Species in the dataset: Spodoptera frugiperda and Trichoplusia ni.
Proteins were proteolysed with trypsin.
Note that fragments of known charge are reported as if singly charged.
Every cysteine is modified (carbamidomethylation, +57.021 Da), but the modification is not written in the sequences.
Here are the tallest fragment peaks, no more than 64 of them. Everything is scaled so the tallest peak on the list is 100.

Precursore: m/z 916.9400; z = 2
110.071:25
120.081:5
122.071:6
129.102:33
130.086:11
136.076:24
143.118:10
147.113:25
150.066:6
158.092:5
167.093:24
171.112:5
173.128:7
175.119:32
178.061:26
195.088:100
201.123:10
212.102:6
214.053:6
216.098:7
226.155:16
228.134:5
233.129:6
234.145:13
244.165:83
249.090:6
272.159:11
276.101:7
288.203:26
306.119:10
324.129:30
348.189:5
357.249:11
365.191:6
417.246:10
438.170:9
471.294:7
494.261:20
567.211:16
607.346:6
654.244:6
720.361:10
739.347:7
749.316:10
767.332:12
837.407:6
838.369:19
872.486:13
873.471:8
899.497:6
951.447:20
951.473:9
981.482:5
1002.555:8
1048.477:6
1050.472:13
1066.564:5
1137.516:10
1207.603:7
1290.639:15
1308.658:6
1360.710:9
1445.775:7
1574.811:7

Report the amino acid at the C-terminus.
The residue is lysine (K).

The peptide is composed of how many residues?
A total of 16 residues.

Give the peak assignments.
y1 +K 147.113, y2 +P 244.165, y3 +L 357.249, y5 +SY 607.346, y9 1066.564, b2 +GH 195.088, b3 +E 324.129, b4 +N 438.170, b5 +E 567.211, b6 +S 654.244, b7 +L 767.332, b8 +A 838.369, b9 +L 951.447, y1-H2O 129.102, y1-NH3 130.086, y2-H2O 226.155, y9-CH4SO 1002.555, y14-CH4SO 1574.811, b3-H2O 306.119, b7-H2O 749.316, a2 167.093, int(SL-CO) 173.128, int(SL) 201.123, int(QS) 216.098, int(SLA) 272.159, int(M[Oxidation]Q) 276.101, imm H 110.071, imm Y 136.076

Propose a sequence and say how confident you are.
  GHENESLALM[Oxidation]QSYLPK 90%

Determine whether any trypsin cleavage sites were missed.
Zero.

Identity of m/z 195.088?
m/z 195.088 corresponds to b2, i.e. the first 2 residues (GH), charge 1+.